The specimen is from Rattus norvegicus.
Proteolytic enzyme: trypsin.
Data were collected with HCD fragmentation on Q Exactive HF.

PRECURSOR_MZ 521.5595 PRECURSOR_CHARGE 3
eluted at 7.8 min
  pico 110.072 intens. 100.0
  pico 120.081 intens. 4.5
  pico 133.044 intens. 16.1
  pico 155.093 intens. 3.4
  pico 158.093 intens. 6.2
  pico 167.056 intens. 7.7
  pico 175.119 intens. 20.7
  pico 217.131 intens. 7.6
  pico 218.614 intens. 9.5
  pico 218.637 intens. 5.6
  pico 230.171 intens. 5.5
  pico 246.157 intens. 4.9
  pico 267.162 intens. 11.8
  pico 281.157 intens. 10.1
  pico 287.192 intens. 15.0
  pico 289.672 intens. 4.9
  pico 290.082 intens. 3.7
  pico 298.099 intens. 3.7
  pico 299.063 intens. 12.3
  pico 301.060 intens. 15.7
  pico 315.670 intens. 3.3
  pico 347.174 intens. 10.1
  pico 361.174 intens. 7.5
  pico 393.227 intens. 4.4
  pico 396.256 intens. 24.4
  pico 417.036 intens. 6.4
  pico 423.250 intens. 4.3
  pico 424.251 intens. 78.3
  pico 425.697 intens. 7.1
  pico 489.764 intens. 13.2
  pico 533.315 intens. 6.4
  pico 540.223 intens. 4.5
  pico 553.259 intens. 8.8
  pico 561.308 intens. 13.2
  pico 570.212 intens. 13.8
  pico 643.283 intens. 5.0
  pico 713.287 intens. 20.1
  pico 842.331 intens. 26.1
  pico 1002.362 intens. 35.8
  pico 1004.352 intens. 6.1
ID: (+229.16)-GHHC(+57.02)EC(+57.02)C(+57.02)FAR (0.99)
Precursor error: +1.7 ppm; Share of listed intensity explained: 77%; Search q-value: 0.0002; Protein match: N-lysine methyltransferase SMYD2 (Smyd2, Q7M6Z3); Location: 49-58; Order not fixed by the main ion series: none
Fragment ions:
- immonium H, 110.07
- immonium F, 120.08
- immonium C(cam), 133.04
- y1-NH3, 158.09
- y1, 175.12
- whole tag, 230.17
- y2, 246.16
- b3++, 281.16
- b1, 287.19
- internal C(+57.02)E, 290.08
- internal HC(+57.02), 298.10
- b4++, 361.17
- y3, 393.23
- a2, 396.26
- b2, 424.25
- b5++, 425.70
- a3, 533.32
- y4, 553.26
- b3, 561.31
- y8++, 570.21
- y5, 713.29
- y6, 842.33
- y7, 1002.36